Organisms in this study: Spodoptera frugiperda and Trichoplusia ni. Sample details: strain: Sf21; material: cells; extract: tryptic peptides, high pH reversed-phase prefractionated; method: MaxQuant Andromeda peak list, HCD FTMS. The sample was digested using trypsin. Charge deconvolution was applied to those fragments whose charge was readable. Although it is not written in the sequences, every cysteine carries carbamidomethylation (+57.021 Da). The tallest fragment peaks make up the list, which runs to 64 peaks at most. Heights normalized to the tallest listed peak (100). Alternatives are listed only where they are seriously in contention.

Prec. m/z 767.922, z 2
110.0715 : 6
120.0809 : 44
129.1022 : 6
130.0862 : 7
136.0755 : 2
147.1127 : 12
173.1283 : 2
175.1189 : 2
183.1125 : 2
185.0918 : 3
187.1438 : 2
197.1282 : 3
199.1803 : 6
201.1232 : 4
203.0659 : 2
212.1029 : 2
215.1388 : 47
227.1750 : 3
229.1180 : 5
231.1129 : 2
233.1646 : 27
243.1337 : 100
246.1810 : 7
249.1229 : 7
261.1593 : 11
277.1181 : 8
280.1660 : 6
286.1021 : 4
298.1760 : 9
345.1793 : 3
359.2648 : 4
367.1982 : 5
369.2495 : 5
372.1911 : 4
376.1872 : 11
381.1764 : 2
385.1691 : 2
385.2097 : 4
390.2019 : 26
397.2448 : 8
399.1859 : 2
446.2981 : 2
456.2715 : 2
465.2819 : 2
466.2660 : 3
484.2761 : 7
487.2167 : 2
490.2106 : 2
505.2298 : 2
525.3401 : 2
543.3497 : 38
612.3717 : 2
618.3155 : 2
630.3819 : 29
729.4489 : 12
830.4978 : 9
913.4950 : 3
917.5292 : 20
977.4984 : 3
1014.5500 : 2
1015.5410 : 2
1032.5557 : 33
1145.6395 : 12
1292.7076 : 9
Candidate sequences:
* IEFLDSTVSPSLVK, 99%
Modified residues: none
Theoretical neutral mass: 1533.8290 Da
Precursor neutral mass: 1533.829 Da
Order taken from the database: I1-E2
Fragment assignments: 147.1127 -> y1 | 246.1810 -> y2 | 359.2648 -> y3 | 446.2981 -> y4 | 543.3497 -> y5 | 630.3819 -> y6 | 729.4489 -> y7 | 830.4978 -> y8 | 917.5292 -> y9 | 1032.5557 -> y10 | 1145.6395 -> y11 | 1292.7076 -> y12 | 243.1337 -> b2 | 390.2019 -> b3 | 618.3155 -> b5 | 129.1022 -> y1-H2O | 130.0862 -> y1-NH3 | 525.3401 -> y5-H2O | 612.3717 -> y6-H2O | 1014.5500 -> y10-H2O | 372.1911 -> b3-H2O | 215.1388 -> a2 | 173.1283 -> internal-TV-CO | 183.1125 -> internal-TV-H2O | 185.0918 -> internal-SP | 201.1232 -> internal-TV | 203.0659 -> internal-DS | 229.1180 -> internal-LD | 233.1646 -> internal-FL-CO | 249.1229 -> internal-EF-CO | 261.1593 -> internal-FL | 277.1181 -> internal-EF | 280.1660 -> internal-PSL-H2O | 298.1760 -> internal-PSL | 376.1872 -> internal-FLD | 385.2097 -> internal-TVSP | 397.2448 -> internal-PSLV | 505.2298 -> internal-EFLD | 120.0809 -> imm(F)